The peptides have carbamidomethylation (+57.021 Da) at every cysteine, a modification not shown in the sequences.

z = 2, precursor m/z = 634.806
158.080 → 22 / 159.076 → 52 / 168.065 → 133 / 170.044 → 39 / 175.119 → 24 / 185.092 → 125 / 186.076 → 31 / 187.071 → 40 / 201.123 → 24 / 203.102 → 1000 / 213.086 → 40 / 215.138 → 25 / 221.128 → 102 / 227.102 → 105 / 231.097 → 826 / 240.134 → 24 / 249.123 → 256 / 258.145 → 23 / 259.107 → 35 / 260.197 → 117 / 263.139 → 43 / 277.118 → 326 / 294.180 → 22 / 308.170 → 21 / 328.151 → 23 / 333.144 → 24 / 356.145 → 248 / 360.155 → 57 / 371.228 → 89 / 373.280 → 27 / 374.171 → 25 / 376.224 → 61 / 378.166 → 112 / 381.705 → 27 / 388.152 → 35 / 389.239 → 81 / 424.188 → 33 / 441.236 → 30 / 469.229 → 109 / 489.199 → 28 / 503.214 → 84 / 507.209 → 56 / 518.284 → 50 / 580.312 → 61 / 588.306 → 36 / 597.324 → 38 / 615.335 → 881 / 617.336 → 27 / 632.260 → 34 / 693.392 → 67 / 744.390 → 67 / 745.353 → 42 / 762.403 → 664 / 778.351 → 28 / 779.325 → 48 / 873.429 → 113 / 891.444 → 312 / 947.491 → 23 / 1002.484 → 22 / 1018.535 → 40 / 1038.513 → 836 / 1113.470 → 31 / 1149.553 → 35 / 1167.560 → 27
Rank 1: TEFEFPEELK
P(correct): 99%
Not ruled out: none in contention
Molecular formula: C59H85N11O20; Protein's organism: Aquifex aeolicus
Marked peaks: a2 = 203.10 | b2-H2O = 213.09 | int. PE = 227.10 | b2 = 231.10 | int. EF-CO = 249.12 | int. EF-H2O = 259.11 | y2 = 260.20 | int. EF = 277.12 | y5++ = 308.17 | int. PEE = 356.15 | b3-H2O = 360.16 | y3-H2O = 371.23 | int. EFP = 374.17 | b3 = 378.17 | y6++ = 381.71 | y3 = 389.24 | int. FEF = 424.19 | int. PEEL = 469.23 | b4-H2O = 489.20 | int. EFPE = 503.21 | b4 = 507.21 | y4 = 518.28 | y5-H2O = 597.32 | y5 = 615.34 | y6-H2O = 744.39 | y6 = 762.40 | y7-H2O = 873.43 | y7 = 891.44 | y8 = 1038.51 | y9-H2O = 1149.55 | y9 = 1167.56

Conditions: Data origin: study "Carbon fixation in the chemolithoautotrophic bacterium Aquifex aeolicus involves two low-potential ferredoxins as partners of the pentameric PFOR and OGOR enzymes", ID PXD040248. Source organism: Aquifex aeolicus. Sample conditions: strain: VF5; material: cells; medium: SME mineral medium with thiosulfate under H2/CO2; time: late exponential phase; extract: total protein extract (5% SDS), S-Trap digestion. Digestion: trypsin. The fragmentation method was HCD, and the measurements were made on Q Exactive.